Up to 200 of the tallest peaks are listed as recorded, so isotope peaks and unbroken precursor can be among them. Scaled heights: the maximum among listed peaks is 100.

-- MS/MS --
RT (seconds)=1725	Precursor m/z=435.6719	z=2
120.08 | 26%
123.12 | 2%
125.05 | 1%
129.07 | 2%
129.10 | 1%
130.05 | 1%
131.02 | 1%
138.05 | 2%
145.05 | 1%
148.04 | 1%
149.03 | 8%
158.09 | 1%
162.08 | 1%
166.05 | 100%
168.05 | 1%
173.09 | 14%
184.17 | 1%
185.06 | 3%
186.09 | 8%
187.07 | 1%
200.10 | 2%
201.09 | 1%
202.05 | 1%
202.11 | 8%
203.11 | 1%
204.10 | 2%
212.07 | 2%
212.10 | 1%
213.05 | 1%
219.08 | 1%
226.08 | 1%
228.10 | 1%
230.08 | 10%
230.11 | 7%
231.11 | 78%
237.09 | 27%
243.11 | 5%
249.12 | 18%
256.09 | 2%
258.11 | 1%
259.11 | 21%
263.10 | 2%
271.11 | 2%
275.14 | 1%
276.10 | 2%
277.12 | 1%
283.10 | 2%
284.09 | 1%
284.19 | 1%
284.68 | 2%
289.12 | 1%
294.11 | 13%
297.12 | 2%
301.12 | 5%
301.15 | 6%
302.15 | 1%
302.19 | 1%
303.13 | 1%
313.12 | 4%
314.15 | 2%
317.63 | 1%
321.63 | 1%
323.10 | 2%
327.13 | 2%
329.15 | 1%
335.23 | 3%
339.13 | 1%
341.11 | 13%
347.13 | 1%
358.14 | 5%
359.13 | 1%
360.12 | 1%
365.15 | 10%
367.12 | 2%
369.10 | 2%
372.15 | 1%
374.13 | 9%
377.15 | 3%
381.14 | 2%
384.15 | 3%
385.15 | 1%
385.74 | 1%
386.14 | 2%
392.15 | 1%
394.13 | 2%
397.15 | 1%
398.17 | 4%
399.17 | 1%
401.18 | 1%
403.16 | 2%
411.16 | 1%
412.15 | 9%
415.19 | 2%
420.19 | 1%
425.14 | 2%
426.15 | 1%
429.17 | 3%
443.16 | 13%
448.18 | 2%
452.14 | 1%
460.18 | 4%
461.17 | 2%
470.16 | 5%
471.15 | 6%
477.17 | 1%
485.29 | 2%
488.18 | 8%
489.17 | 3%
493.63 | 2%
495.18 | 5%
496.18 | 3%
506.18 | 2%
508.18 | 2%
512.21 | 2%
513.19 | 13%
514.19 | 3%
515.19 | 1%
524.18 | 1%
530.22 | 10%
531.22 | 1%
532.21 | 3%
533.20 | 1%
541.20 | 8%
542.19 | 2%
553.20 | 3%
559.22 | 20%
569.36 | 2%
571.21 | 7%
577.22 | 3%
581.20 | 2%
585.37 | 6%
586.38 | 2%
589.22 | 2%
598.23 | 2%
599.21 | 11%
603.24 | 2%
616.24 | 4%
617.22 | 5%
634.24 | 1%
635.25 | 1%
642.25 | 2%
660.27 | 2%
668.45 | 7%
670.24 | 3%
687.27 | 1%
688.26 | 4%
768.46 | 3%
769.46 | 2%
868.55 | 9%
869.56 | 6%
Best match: EFDNAGAM(ox)
Assignment confidence: firm, 99%
Mods: oxidation on M8
Elemental formula: C35H51N9O15S
Mass error: +7.7 ppm
Matched intensity: 43%
Cleavages seen: 6 of 7
Labelled peaks:
m/z 166.05: y1
m/z 237.09: y2
m/z 294.11: y3
m/z 365.15: y4
m/z 277.12: b2
m/z 392.15: b3
m/z 506.18: b4
m/z 634.24: b6
m/z 148.04: y1-18
m/z 173.09: y2-64
m/z 219.08: y2-18
m/z 230.11: y3-64
m/z 276.10: y3-18
m/z 301.15: y4-64
m/z 415.19: y5-64
m/z 530.22: y6-64
m/z 259.11: b2-18
m/z 374.13: b3-18
m/z 488.18: b4-18
m/z 489.17: b4-17
m/z 559.22: b5-18
m/z 616.24: b6-18
m/z 617.22: b6-17
m/z 687.27: b7-18
m/z 688.26: b7-17
m/z 249.12: a2
m/z 200.10: internal AGA
m/z 243.11: internal NAG
m/z 314.15: internal NAGA
m/z 358.14: internal DNAG
m/z 377.15: internal FDN
m/z 448.18: internal FDNA
m/z 302.15: y4-64 isotope
m/z 531.22: y6-64 isotope

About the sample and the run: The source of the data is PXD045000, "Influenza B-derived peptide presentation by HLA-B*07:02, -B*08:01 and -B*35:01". The sample was taken from Homo sapiens. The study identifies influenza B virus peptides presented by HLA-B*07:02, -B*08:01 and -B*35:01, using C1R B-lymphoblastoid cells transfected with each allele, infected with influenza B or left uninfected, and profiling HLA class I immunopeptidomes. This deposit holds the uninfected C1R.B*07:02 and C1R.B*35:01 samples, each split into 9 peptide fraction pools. Sample details: strain: C1R.B*35:01; material: B-lymphoblastoid cells; genotype: transfected with HLA-B*35:01; treatment: uninfected; extract: HLA class I peptides immunopurified with W6/32 antibody; fraction: pool 1. The peptides were not produced by a protease digestion step. MS used: Q Exactive.